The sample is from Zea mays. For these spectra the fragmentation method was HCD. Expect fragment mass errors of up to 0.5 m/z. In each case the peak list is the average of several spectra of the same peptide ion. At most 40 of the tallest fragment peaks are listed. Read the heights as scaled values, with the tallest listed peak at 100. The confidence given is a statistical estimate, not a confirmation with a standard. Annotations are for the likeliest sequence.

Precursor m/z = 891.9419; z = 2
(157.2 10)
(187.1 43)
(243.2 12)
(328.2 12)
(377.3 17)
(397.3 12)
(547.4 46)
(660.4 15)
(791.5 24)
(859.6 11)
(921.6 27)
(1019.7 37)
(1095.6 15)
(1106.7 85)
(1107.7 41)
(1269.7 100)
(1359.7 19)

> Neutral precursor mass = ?
1781.869 Da, calculated as (m/z − 1.00728) × 2.

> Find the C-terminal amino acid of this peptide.
Arginine, i.e. R.

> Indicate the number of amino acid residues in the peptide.
Residue count: 16.

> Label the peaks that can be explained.
y3 +AMR at 377.3, y5 +GL at 547.4, y6 +I at 660.4, y7 +M at 791.5, y9 +VE at 1019.7, y10 +S at 1106.7, y11 +Y at 1269.7, b2 +DA at 187.1, y1-H2O at 157.2, b4-H2O at 397.3, a10 at 1095.6, y10 M+1 at 1107.7

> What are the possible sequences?
DALDVYSVEMIGLAMR (high)

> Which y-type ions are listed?
y3, y5, y6, y7, y9, y10 and y11.

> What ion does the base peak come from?
The ion observed at m/z 1269.7 is y11. It represents the last 11 residues (YSVEMIGLAMR), charge 1+.

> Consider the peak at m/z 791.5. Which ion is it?
The peak at m/z 791.5 belongs to y7, i.e. the last 7 residues (MIGLAMR), charge 1+.

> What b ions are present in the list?
b2.